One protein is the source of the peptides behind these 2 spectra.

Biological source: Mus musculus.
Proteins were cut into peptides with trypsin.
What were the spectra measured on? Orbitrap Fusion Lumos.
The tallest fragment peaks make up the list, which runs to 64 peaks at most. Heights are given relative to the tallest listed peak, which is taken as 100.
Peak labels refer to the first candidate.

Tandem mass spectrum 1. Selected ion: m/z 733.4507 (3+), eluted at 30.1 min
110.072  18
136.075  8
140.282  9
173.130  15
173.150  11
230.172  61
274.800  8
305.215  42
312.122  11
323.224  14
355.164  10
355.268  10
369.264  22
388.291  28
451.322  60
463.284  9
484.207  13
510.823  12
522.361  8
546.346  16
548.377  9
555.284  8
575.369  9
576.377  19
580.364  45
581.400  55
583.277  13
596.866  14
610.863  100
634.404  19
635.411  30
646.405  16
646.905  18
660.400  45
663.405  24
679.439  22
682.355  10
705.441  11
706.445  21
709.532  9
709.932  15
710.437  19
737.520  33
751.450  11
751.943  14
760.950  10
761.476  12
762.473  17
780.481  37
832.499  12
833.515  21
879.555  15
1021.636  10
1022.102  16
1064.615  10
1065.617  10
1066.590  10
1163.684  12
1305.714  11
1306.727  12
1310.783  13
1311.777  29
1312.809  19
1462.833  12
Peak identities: 451.322 = y1, 580.364 = y2, 679.439 = y3, 780.481 = y4, 879.555 = y5, 737.520 = b1, 369.264 = b1 2+, 510.823 = b4 2+, 546.346 = b5 2+, 610.863 = b6 2+, 660.400 = b7 2+, 709.932 = b8 2+, 762.473 = y4-H2O, 751.450 = b9-H2O 2+, 751.943 = b9-NH3 2+, 709.532 = a1, 355.164 = internal PGEA, 484.207 = internal PGEAE, 583.277 = internal PGEAEV, 305.215 = cleaved tag, 710.437 = b8 2+ M+1
Putative peptide: [+304.2071]-K[+304.2071]PGEAEVVTVEK[+304.2071] (confident, 99%)

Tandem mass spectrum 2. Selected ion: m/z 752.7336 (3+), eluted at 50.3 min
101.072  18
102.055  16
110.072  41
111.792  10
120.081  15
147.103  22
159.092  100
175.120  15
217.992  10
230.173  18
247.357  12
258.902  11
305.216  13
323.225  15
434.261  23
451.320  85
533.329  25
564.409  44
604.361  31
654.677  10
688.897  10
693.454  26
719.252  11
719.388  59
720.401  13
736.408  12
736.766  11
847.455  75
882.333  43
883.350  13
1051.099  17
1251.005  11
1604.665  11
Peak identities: 451.320 = y1, 564.409 = y2, 693.454 = y3, 434.261 = b1, 533.329 = b2, 604.361 = b3, 719.388 = b4, 847.455 = b5, 101.072 = imm Q, 102.055 = imm E, 159.092 = imm W, 305.216 = cleaved tag
Putative peptide: [+304.2071]-EVADQWATDGWELK[+304.2071] (confident, 99%)

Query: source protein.
Calmegin (Clgn, P52194).

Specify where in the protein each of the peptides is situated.
EVADQWATDGWELK (434-447), KPGEAEVVTVEK (540-551).

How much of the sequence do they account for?
26 out of 611 residues (4%).